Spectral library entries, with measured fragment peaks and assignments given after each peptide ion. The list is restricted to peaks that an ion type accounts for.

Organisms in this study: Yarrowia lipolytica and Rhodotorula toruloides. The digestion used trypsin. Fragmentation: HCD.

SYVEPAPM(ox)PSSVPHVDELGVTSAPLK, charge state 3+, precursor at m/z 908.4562
169.097 ... 5.1 = int PA; 201.123 ... 3.5 = int VT; 223.107 ... 44.9 = a2; 229.118 ... 13.7 = int VE; 245.095 ... 18.9 = int PM(ox);
251.102 ... 60.2 = b2; 350.171 ... 34.4 = b3; 357.250 ... 18.7 = y3; 413.186 ... 8.3 = int PAPM(ox); 428.286 ... 3.1 = y4;
429.180 ... 3.2 = int PM(ox)PS; 451.219 ... 6.4 = a4; 479.213 ... 12.7 = b4; 515.319 ... 3.6 = y5; 597.271 ... 5.9 = int PAPM(ox)PS;
615.281 ... 4.4 = int PM(ox)PSSV; 616.364 ... 4.5 = y6; 647.300 ... 4.0 = b6; 731.895 ... 10.9 = y14++; 772.453 ... 6.6 = y8;
885.541 ... 2.7 = y9; 916.988 ... 32.2 = y18++; 1007.032 ... 14.5 = y20-CH4SO++; 1014.580 ... 4.4 = y10; 1039.031 ... 45.8 = y20++;
1039.533 ... 69.7 = y20++ isotope; 1074.550 ... 5.8 = y21++; 1075.053 ... 10.1 = y21++ isotope; 1091.078 ... 14.4 = y22-CH4SO++; 1091.580 ... 31.8 = y22-CH4SO++ isotope;
1114.570 ... 3.6 = y22-NH3++; 1123.077 ... 52.1 = y22++; 1123.578 ... 100.0 = y22++ isotope; 1129.605 ... 10.0 = y11; 1178.594 ... 6.9 = y23-H2O++;
1179.094 ... 14.7 = y23-NH3++; 1187.598 ... 4.5 = y23++; 1188.101 ... 9.5 = y23++ isotope; 1228.674 ... 6.1 = y12; 1462.782 ... 31.7 = y14;
1832.958 ... 5.1 = y18
Posterior probability: 99%